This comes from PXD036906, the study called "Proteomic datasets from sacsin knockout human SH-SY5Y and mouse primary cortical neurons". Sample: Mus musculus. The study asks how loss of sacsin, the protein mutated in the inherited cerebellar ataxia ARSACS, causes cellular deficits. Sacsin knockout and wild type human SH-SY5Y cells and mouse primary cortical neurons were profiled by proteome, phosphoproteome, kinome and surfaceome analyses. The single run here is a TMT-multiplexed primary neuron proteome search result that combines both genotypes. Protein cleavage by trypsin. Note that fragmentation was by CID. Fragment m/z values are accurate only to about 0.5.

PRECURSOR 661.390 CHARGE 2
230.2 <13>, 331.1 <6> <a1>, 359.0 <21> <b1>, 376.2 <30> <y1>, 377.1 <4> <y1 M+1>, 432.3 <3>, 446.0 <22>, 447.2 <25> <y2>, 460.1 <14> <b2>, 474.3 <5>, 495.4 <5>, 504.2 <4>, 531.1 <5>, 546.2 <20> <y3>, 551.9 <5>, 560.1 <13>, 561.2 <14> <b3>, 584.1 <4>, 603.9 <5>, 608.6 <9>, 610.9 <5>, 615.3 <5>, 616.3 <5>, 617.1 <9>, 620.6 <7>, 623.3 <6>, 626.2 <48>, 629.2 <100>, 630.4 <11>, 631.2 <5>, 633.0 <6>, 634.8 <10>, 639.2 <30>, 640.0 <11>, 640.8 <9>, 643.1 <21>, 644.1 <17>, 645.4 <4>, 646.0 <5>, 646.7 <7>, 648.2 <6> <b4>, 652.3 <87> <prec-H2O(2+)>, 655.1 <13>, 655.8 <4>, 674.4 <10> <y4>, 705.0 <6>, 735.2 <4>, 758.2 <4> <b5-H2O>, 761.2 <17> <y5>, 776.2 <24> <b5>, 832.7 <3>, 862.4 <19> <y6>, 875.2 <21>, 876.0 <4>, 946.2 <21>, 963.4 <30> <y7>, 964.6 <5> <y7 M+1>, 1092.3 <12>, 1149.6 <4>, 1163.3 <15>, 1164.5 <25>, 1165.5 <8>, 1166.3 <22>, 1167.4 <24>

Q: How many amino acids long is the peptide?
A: Residue count: 8.

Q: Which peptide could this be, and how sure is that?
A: (tmt)-ETTSQVAK(tmt) (very high)

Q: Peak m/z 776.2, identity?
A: The identity of the m/z 776.2 peak is b5: the first 5 residues (ETTSQ), charge 1+.